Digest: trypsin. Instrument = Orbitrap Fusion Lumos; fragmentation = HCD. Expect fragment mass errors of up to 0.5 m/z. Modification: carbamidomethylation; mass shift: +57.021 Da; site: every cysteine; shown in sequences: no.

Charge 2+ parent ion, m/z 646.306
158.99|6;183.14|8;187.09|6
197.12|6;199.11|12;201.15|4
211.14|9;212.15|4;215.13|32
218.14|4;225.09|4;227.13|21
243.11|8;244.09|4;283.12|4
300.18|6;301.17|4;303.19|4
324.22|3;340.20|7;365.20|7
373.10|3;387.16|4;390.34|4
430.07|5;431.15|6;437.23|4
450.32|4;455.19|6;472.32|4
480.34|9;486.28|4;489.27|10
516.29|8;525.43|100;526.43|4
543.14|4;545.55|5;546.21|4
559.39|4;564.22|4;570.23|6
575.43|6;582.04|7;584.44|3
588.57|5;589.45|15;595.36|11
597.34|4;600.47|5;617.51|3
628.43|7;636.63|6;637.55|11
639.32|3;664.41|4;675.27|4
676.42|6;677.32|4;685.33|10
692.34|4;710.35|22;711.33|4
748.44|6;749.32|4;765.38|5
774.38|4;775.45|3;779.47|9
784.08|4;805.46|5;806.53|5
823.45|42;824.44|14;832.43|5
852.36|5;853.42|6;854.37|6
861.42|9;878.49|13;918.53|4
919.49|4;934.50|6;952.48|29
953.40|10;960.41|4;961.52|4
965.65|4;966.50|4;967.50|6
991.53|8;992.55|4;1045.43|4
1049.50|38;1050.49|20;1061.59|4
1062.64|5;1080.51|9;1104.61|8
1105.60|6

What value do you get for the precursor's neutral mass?
From (m/z − 1.00728) × 2 we get 1290.597 Da.

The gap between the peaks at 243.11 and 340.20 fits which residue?
Delta = 97.09; match: proline (P) (residue mass 97.05).

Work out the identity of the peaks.
201.15	y2-NH3
215.13	a2
218.14	y2
225.09	b2-H2O
243.11	b2
340.20	b3
365.20	y3
480.34	y4
525.43	y9(2+)
595.36	y5
637.55	prec-H2O(2+)
692.34	y6-H2O
710.35	y6
711.33	y6 M+1
805.46	y7-H2O
823.45	y7
824.44	y7 M+1
934.50	y8-H2O
952.48	y8
953.40	y8 M+1
1049.50	y9
1050.49	y9 M+1

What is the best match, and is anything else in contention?
ELPELDDDFAK
Confidence: confident, 99%

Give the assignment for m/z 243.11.
m/z 243.11: b2, the first 2 residues (EL), charge 1+.

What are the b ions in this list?
b2 and b3.